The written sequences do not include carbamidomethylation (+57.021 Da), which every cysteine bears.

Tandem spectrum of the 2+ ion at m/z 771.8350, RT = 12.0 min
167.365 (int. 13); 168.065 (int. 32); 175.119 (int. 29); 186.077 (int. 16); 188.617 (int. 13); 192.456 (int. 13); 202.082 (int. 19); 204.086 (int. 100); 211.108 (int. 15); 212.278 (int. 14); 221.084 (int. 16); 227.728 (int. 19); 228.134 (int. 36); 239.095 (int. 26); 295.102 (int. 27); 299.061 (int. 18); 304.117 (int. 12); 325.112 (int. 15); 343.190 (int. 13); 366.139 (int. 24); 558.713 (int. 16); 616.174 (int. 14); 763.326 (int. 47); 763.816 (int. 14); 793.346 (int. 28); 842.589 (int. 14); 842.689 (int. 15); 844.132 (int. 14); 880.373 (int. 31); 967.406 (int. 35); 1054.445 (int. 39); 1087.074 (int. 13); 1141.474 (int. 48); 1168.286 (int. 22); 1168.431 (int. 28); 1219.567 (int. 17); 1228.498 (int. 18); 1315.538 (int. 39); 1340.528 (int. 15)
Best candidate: LNSSSSSSSNSSNER - 99%
Modified residues: none
Chemical formula: C56H95N21O30
Bonds covered: 8 of 14
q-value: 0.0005
Peak annotations: 175.119 (y1); 211.108 (b2-NH3); 228.134 (b2); 763.326 (p-NH3++); 793.346 (y7); 880.373 (y8); 967.406 (y9); 1054.445 (y10); 1141.474 (y11); 1228.498 (y12); 1315.538 (y13)

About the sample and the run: The proteins underwent trypsin digestion. Spectra were acquired by HCD fragmentation.